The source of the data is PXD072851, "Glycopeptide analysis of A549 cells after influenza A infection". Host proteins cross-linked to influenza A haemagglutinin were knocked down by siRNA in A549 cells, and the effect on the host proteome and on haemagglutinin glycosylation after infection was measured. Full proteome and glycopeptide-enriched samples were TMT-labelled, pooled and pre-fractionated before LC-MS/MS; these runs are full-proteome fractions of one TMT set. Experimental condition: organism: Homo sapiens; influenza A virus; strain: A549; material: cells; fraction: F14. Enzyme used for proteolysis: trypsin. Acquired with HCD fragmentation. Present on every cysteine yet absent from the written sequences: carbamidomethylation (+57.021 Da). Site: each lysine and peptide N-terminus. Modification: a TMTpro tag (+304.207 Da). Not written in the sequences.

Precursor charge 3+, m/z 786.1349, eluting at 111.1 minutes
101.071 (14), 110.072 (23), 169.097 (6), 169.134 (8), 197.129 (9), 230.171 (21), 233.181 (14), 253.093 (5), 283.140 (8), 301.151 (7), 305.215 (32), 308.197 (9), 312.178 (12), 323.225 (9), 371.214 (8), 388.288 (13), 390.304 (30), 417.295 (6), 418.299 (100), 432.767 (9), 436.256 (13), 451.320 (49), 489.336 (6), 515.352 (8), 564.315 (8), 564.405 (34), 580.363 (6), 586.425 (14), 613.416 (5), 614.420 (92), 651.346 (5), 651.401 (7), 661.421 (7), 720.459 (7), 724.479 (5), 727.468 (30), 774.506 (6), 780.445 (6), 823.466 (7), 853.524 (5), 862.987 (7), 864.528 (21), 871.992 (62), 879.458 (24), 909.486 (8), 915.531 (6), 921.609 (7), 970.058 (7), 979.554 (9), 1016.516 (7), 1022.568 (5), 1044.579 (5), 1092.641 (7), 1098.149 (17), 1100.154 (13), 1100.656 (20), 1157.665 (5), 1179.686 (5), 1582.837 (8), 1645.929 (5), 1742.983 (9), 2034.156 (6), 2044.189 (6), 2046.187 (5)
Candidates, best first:
  LPVPPLQQSLDHYLK (0.99)
Modifications: only the fixed ones; Molecular formula: C98[13C]14H180N22[15N]4O28; Theoretical neutral mass: 2355.3811 Da; Mass error: +0.7 ppm; Intensity explained: 68%; Bonds covered: 11 of 14; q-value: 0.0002; Protein: Carnitine O-acetyltransferase (CRAT, P43155); Observed mass: 2355.383 Da; Order taken from the database: P5-L6, Q7-S9
Interpreted peaks: y1 at 451.320, y2 at 564.405, y3 at 727.468, y4 at 864.528, y4²⁺ at 432.767, y5 at 979.554, y6 at 1092.641, y11 at 1645.929, y11²⁺ at 823.466, y12 at 1742.983, y12²⁺ at 871.992, y14²⁺ at 970.058, b1 at 418.299, b2 at 515.352, b3 at 614.420, b6 at 921.609, y12-H2O²⁺ at 862.987, a1 at 390.304, a3 at 586.425, internal PV-CO at 169.134, internal PV at 197.129, internal DH at 253.093, internal PPL at 308.197, internal PPLQ at 436.256, internal PPLQQ at 564.315, internal PPLQQS at 651.346, Q immonium at 101.071, H immonium at 110.072, intact tag at 305.215